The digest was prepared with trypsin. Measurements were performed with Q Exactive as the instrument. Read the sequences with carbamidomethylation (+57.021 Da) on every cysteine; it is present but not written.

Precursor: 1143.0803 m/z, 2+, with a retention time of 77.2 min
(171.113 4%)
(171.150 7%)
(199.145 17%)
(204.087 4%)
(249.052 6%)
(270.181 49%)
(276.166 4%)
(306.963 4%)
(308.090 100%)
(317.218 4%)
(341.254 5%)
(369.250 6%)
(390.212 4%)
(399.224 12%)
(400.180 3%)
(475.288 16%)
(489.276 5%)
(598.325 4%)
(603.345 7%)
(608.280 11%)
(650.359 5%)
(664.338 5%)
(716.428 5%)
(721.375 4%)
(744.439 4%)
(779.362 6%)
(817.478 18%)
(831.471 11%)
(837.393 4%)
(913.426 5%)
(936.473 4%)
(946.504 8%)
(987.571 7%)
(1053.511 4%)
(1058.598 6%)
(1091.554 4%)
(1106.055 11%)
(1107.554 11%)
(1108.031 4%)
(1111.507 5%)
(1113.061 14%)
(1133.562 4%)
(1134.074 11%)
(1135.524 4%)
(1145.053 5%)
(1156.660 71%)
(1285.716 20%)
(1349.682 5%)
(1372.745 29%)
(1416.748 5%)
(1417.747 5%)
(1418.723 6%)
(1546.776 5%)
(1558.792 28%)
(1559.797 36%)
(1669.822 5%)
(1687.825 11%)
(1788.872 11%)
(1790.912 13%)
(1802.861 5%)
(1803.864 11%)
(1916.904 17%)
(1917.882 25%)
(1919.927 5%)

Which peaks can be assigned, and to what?
y3 = 317.22, y5 = 475.29, y6 = 603.35, y7 = 716.43, y8 = 817.48, y11 = 1156.66, y12 = 1285.72, y13 = 1372.75, y15 = 1558.79, y16 = 1687.83, y17 = 1802.86, y18 = 1916.90, b2 = 199.15, b3 = 270.18, b4 = 369.25, b6 = 598.33, b9 = 913.43, y16-H2O = 1669.82, b11-H2O = 1111.51, a2 = 171.15, a4 = 341.25, prec-H2O²⁺ = 1134.07, int(VA) = 171.11, int(AVND) = 400.18, y15+i = 1559.80

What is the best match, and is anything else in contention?
VVAVNDEGESEPLETLQGTVAK
How sure: near certain, 99%
Competing matches: none close

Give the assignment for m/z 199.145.
Peak m/z 199.145 -> b2: the first 2 residues (VV), charge 1+.

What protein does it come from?
Putative receptor mediating netrin-dependent axon guidance (A0A4D5S2C4, Ixodes scapularis), residues 2252 to 2273; number of other genes with the same peptide: 2.